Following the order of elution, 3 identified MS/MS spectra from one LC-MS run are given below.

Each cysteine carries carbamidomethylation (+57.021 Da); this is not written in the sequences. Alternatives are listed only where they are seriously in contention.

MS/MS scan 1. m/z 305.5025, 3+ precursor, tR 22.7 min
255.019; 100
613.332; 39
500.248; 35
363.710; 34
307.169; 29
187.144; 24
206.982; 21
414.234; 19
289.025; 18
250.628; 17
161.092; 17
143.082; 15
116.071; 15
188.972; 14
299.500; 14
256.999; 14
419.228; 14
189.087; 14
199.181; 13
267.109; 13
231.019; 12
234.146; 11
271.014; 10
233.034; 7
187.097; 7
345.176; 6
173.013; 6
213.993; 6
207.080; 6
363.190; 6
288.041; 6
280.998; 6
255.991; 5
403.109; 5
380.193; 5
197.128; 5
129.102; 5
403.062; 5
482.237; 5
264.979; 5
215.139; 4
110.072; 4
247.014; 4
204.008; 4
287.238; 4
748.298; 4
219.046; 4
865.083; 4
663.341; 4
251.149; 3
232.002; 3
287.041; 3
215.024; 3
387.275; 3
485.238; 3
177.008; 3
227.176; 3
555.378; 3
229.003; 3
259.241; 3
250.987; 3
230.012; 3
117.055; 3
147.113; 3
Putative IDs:
1. STILHESK (0.99)
Modifications: none | Precursor mass error: -1.3 ppm | Order not fixed by the main ion series: none
Fragment assignments:
ion	m/z
y1	147.113
y2	234.146
y3	363.190
y4	500.248
y4(2+)	250.628
y5	613.332
y5(2+)	307.169
y6(2+)	363.710
y7(2+)	414.234
b2	189.087
y1-H2O	129.102
y3-H2O	345.176
y4-H2O	482.237
b6-H2O	663.341
a2	161.092
parent-H2O(3+)	299.500
LHE internal	380.193
immonium H	110.072

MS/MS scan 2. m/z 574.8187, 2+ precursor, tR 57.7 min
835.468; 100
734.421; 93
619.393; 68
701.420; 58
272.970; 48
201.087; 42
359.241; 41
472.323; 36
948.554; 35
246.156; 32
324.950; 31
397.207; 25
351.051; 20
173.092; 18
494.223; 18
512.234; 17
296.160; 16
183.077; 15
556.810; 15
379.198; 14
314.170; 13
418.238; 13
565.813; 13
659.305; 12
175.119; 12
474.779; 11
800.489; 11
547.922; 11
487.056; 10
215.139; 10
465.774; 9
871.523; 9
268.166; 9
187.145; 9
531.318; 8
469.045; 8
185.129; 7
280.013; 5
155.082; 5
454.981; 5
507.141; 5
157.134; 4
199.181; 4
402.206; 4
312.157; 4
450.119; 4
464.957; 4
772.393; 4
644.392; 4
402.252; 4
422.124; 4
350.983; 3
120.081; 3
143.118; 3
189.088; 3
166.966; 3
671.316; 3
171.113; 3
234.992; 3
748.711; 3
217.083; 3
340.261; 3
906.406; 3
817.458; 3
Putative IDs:
1. Q(deam)ALTDFLLAR (0.99)
Modifications: deamidation on Q1 | Precursor mass error: -0.8 ppm | Order not fixed by the main ion series: Q1-A2
Fragment assignments:
ion	m/z
y1	175.119
y2	246.156
y3	359.241
y4	472.323
y5	619.393
y6	734.421
y7	835.468
y7(2+)	418.238
y8	948.554
y8(2+)	474.779
b2	201.087
b3	314.170
y7-H2O	817.458
y8-H2O(2+)	465.774
b2-H2O	183.077
b3-H2O	296.160
b4-H2O	397.207
b5-H2O	512.234
b6-H2O	659.305
b7-H2O	772.393
a2	173.092
parent-H2O(2+)	565.813
AL-CO internal	157.134
AL internal	185.129
LT-CO internal	187.145
TD-CO internal	189.088
LT internal	215.139
TD internal	217.083
immonium F	120.081

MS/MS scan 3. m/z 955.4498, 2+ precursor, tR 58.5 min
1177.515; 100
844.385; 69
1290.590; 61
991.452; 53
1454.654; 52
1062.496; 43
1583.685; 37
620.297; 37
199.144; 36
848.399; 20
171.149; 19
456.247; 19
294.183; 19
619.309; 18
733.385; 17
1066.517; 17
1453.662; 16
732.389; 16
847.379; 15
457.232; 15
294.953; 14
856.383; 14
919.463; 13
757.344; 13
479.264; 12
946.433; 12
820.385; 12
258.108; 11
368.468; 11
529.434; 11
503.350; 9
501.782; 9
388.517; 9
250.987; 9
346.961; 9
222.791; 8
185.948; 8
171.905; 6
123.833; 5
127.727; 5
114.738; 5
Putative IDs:
1. VVQ(deam)EYIDAFSDYANFK (0.98)
Modifications: deamidation on Q3 | Precursor mass error: +3.6 ppm | Order not fixed by the main ion series: Q3-E4, D11-Y12, A13-N14, F15-K16
Fragment assignments:
ion	m/z
y2	294.183
y4	479.264
y6	757.344
y7	844.385
y8	991.452
y9	1062.496
y10	1177.515
y11	1290.590
y12	1453.662
y14(2+)	856.383
b2	199.144
b4	457.232
b5	620.297
b6	733.385
b7	848.399
b9	1066.517
y14-H2O(2+)	847.379
a2	171.149
parent-H2O(2+)	946.433

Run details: Biological source: Homo sapiens. Protease used: trypsin. Fragment ions were generated by HCD.